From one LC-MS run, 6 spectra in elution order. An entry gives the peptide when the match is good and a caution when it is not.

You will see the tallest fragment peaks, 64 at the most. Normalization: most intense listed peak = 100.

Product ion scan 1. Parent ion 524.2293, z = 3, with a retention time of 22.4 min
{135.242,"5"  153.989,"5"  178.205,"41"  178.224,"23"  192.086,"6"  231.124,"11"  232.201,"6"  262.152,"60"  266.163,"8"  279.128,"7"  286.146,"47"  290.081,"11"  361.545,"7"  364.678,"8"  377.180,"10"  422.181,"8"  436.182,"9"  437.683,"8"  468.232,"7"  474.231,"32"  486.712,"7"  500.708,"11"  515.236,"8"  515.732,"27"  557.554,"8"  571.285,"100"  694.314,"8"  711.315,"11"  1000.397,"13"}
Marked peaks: 571.29 y5, 262.15 y2, 286.15 y5²⁺, 474.23 y4, 1000.40 b7, 500.71 b7²⁺, 290.08 int EC(+57.02), 711.32 b5, 377.18 y3, 436.18 b6²⁺, 266.16 b2, 468.23 b3
Top candidate: KHW(+15.99)NEC(+57.02)EPPDSR
Probability: 0.70
Alternative assignments: something unlisted - 0.30

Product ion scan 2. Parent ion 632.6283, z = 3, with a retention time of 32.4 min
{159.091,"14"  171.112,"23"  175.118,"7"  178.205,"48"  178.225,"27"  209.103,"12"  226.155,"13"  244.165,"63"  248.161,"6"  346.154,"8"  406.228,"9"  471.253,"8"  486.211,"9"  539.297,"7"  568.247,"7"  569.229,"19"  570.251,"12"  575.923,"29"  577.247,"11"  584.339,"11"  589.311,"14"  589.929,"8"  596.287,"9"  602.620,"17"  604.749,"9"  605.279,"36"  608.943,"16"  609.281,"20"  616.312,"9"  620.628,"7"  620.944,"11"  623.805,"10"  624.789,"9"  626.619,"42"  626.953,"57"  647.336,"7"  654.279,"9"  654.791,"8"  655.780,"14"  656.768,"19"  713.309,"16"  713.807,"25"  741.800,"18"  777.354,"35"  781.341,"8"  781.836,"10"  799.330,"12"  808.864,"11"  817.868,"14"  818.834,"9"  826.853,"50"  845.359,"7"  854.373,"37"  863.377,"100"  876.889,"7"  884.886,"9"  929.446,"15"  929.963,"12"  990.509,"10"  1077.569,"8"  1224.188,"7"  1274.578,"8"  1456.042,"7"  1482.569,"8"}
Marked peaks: 863.38 y15²⁺, 244.17 y2, 626.95 parent-NH3³⁺, 826.85 b15²⁺, 626.62 parent-H2O³⁺, 854.37 y15-H2O²⁺, 777.35 y13²⁺, 575.92 y15³⁺, 713.81 y12²⁺ 13C, 171.11 b2, 609.28 y16³⁺ 13C, 656.77 y11²⁺, 569.23 b10²⁺, 713.31 y12²⁺, 608.94 y16³⁺, 589.31 y5, 226.16 y2-H2O, 584.34 b6, 654.28 b12²⁺, 604.75 b11²⁺, 346.15 int C(+57.02)GK, 471.25 b5
Top candidate: AVGDKLPEC(+57.02)EAVC(+57.02)GKPK and a calcium ion in place of two protons (+37.947 Da), position not fixed by the fragments
Probability: 0.90

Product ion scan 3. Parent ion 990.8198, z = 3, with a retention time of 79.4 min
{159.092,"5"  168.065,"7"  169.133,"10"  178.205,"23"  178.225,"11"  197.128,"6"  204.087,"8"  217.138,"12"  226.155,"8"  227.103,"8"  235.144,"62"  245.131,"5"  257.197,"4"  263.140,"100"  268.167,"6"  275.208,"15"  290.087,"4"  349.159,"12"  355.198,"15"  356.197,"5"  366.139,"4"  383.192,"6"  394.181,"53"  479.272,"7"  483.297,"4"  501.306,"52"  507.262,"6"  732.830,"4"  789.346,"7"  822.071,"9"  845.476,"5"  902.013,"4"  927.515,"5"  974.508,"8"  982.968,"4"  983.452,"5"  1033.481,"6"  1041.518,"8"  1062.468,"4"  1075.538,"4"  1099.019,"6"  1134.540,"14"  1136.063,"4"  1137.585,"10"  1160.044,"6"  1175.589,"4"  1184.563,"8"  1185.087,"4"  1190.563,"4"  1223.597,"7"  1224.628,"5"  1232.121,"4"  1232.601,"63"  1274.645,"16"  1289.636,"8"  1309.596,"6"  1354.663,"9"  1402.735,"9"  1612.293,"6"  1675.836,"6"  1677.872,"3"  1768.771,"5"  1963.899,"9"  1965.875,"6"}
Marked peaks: 263.14 b2, 1232.60 y21²⁺, 235.14 a2, 394.18 b3, 501.31 y4, 1274.65 y11, 355.20 int PEK, 275.21 y2, 1134.54 y19²⁺, 169.13 int PV-CO, 1137.59 y10, 1402.74 y12, 1354.66 y23²⁺, 1041.52 y17²⁺, 227.10 int PE, 974.51 y9, 479.27 a4, 1223.60 y21-H2O²⁺, 1099.02 y18²⁺, 507.26 b4, 1675.84 y14, 268.17 int PVA, 383.19 int PVAD, 197.13 int PV, 845.48 y8, 245.13 b2-H2O, 483.30 y4-H2O, 257.20 y2-H2O
Top candidate: YVMLPVADQYN(+0.98)C(+57.02)IKHYEGSTVPEKK
Probability: 0.80
Alternative assignments: YVMLPVADQ(+0.98)YNC(+57.02)IKHYEGSTVPEKK - 0.15
The peaks do not settle the modification site.

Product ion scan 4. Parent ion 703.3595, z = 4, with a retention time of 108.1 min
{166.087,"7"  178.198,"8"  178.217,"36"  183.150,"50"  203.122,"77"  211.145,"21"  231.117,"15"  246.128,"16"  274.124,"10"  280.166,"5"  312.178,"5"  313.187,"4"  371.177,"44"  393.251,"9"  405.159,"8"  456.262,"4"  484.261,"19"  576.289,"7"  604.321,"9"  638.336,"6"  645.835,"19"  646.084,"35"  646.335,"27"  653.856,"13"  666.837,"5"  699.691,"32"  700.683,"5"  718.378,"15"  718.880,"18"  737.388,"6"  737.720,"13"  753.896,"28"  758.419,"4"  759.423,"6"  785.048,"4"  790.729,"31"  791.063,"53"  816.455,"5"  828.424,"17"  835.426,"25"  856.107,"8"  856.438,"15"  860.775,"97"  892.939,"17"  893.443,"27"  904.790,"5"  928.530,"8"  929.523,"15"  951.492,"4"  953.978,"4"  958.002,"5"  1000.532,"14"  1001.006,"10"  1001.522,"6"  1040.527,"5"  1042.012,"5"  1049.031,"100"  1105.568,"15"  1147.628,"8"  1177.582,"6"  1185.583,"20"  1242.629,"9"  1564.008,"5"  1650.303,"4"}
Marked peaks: 1049.03 y19²⁺, 860.78 y23³⁺, 203.12 a2, 791.06 y21³⁺ 13C, 183.15 int PI-CO, 371.18 int PIC(+57.02), 646.08 y23⁴⁺ 13C, 699.69 y19³⁺, 790.73 y21³⁺, 753.90 y14²⁺, 646.34 y23⁴⁺ 13C2, 893.44 y16²⁺ 13C, 835.43 y15²⁺, 211.15 int PI, 1185.58 y21²⁺, 645.84 y23⁴⁺, 484.26 int PIC(+57.02)L, 718.88 y13²⁺ 13C, 892.94 y16²⁺, 828.42 y22³⁺, 246.13 int IC(+57.02)-CO, 231.12 b2, 1105.57 y20²⁺, 718.38 y13²⁺, 737.72 y20³⁺ 13C, 653.86 y12²⁺, 274.12 int IC(+57.02), 604.32 y11²⁺, 576.29 y5, 737.39 y20³⁺, 1040.53 y19-NH3²⁺, 313.19 int PSK
Top candidate: VMPIC(+57.02)LPSKDYAEVGRVGYVSGWGR(+14.02)
Probability: 0.60
Alternative assignments: VMPIC(+57.02)LPSKDYAEVGR(+14.02)VGYVSGWGR - 0.25; something unlisted - 0.15
The peaks do not settle the modification site.

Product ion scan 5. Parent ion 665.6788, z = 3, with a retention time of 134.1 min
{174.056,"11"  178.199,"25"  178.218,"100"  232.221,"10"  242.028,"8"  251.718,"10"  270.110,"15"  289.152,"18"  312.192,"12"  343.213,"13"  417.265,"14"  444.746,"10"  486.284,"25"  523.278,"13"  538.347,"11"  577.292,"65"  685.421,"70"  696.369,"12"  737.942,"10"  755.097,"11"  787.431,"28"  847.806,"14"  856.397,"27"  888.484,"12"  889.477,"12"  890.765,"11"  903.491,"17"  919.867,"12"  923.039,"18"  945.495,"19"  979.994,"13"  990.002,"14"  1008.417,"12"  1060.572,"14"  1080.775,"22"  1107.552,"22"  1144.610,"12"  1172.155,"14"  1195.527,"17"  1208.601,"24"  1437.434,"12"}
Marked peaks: 685.42 y6, 577.29 b4, 787.43 b6, 1208.60 y10, 1107.55 y9, 945.50 b8, 289.15 b4²⁺, 903.49 y7, 417.27 b3, 343.21 y6²⁺, 312.19 int PLT, 888.48 b7, 444.75 b7²⁺
Top candidate: RFIC(+57.02)PLTGM(+15.99)W(+31.99)PINTLK
Probability: 0.40
Alternative assignments: something unlisted - 0.60

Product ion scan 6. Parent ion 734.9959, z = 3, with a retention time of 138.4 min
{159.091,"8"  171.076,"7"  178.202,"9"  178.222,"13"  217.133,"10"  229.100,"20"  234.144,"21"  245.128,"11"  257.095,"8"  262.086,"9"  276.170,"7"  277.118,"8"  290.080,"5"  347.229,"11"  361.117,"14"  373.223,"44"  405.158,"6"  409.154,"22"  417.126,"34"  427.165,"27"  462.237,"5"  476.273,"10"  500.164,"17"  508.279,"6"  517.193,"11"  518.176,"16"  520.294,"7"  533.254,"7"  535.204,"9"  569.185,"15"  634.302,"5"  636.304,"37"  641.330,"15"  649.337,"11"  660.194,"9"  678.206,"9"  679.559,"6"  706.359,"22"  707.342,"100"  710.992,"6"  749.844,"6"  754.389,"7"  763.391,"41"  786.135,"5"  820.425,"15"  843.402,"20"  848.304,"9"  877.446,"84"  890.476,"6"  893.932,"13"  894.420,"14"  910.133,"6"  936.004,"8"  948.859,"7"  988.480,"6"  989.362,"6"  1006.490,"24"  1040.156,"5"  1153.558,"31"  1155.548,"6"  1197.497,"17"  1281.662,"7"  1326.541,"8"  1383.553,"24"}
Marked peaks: 707.34 y6, 877.45 y8, 373.22 int PFK, 763.39 y13²⁺, 636.30 y5, 417.13 b3, 1153.56 y10, 1006.49 y9, 1383.55 b11, 706.36 int PFKFEG, 234.14 y2, 843.40 y14²⁺, 229.10 a2, 500.16 b4-H2O, 1197.50 b9, 518.18 b4, 641.33 y11²⁺, 820.43 y7, 361.12 int AC(+57.02)E, 893.93 y15²⁺, 649.34 int PFKFE, 347.23 y3, 245.13 int PF, 476.27 y4, 217.13 int PF-CO, 660.19 b5-H2O, 678.21 b5, 262.09 int C(+57.02)T, 535.20 int LC(+57.02)TC(+57.02), 257.10 b2, 1326.54 b10, 277.12 int FE, 276.17 int FK, 754.39 y13-H2O²⁺, 533.25 int C(+57.02)PFK, 1281.66 y11, 520.29 int PFKF, 988.48 y9-H2O, 405.16 int C(+57.02)PF, 290.08 int C(+57.02)E, 462.24 int KFEG
Top candidate: C(+39.99)LC(+57.02)TC(+57.02)PFKFEGIAC(+57.02)EISK
Probability: 0.75
Alternative assignments: something unlisted - 0.25

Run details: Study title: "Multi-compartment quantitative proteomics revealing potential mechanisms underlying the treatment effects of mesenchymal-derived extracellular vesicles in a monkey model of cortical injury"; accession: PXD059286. The sample originates from Macaca mulatta. Experimental condition: material: depleted plasma; health: cortical injury of primary motor cortex; time: 14 days after injury (before second infusion). Digest: trypsin. Instrument: Orbitrap Fusion Lumos, HCD.